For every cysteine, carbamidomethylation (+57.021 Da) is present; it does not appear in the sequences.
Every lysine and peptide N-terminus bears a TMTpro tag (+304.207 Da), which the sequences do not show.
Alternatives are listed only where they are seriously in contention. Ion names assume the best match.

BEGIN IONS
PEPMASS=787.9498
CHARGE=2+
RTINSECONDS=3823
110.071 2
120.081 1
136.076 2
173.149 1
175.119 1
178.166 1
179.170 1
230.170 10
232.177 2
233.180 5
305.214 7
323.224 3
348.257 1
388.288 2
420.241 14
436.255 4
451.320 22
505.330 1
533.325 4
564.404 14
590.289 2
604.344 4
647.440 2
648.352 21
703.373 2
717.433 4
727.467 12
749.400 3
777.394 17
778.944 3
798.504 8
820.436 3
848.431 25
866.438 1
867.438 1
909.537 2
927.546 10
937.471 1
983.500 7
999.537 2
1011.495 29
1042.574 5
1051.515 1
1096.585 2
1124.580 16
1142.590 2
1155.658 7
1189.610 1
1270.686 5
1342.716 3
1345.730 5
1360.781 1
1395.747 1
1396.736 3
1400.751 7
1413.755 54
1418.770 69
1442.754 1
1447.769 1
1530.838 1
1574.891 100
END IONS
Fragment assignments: 451.32 = y1 +K | 564.40 = y2 +L | 727.47 = y3 +Y | 798.50 = y4 +A | 927.55 = y5 +E | 1042.57 = y6 +D | 1155.66 = y7 +L | 420.24 = b1 +D | 533.33 = b2 +L | 648.35 = b3 +D | 777.39 = b4 +E | 848.43 = b5 +A | 1011.50 = b6 +Y | 1124.58 = b7 +L | 909.54 = y5-H2O | 505.33 = a2 | 749.40 = a4 | 820.44 = a5 | 983.50 = a6 | 1096.59 = a7 | 778.94 = precursor-H2O^2 | 1574.89 = precursor | 136.08 = imm. Y | 305.21 = tag ion
Peptide candidates: {"DLDEAYLK": 0.99}
Chemical formula: C59[13C]14H117N11[15N]4O22
Error: +0.1 ppm
Explained intensity: 61%
Cleavages seen: 7 of 7
From protein: Shisa family member 7 (Shisa7, D3ZPJ0)
Taxon: Rattus norvegicus
Stretches of unproven order: none

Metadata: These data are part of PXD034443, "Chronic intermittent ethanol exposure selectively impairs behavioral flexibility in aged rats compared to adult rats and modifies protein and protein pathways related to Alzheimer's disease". The sample derives from Rattus norvegicus. Sample conditions: material: hippocampus; time: young adult (8 weeks old at start); tmt mix: ethanol gavage and water gavage rats; fraction: 18. The digesting enzyme was trypsin. MS used: Q Exactive HF.